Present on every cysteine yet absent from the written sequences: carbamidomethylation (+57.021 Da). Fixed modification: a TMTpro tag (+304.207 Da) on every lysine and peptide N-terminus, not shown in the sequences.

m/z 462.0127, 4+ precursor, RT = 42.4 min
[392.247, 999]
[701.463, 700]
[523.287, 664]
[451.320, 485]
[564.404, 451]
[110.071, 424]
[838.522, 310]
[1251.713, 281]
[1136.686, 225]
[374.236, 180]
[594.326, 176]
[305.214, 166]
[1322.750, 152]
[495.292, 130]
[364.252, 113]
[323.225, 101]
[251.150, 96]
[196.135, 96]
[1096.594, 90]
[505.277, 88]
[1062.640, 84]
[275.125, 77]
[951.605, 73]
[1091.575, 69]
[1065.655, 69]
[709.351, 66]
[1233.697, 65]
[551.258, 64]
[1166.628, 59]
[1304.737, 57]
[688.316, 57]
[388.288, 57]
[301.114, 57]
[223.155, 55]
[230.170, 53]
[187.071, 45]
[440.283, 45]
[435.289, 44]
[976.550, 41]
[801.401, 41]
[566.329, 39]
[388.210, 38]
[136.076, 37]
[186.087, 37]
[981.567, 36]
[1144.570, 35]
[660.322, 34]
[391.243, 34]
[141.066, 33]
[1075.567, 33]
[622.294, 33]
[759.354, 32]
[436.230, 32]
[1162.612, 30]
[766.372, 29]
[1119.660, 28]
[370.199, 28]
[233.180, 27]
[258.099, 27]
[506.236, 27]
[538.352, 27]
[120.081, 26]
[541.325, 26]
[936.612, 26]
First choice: SMADGQLHHLK (prob. 99%)
Calculated mass: 1844.0224 Da | Explained intensity: 80% | Backbone bonds with an ion: 10 of 10 | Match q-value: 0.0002 | Source protein: Contactin associated protein family member 4 (Cntnap4, A0ABK0L7V6) | Position in protein: 1133-1143 | Species: Rattus norvegicus | Residues whose order the peaks leave open: none
Assignments: 451.320 y1, 564.404 y2, 701.463 y3, 838.522 y4, 951.605 y5, 1136.686 y7, 1251.713 y8, 1322.750 y9, 392.247 b1, 523.287 b2, 594.326 b3, 709.351 b4, 766.372 b5, 1144.570 b8, 1062.640 y6-NH3, 1119.660 y7-NH3, 1233.697 y8-H2O, 1304.737 y9-H2O, 505.277 b2-H2O, 364.252 a1, 495.292 a2, 566.329 a3, 186.087 GQ internal, 187.071 AD internal, 223.155 LH-CO internal, 251.150 LH internal, 275.125 HH internal, 301.114 DGQ internal, 388.210 LHH internal, 436.230 GQLH internal, 110.071 Imm-H, 305.214 whole tag

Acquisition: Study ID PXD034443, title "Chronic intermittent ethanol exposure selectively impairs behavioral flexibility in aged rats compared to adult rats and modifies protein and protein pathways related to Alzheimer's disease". The sample was obtained from Rattus norvegicus. Conditions of this sample: material: hippocampus; time: young adult (8 weeks old at start); tmt mix: ethanol gavage and water gavage rats; fraction: 5. The digestion used trypsin. The mass spectrometer used for acquisition was Q Exactive HF.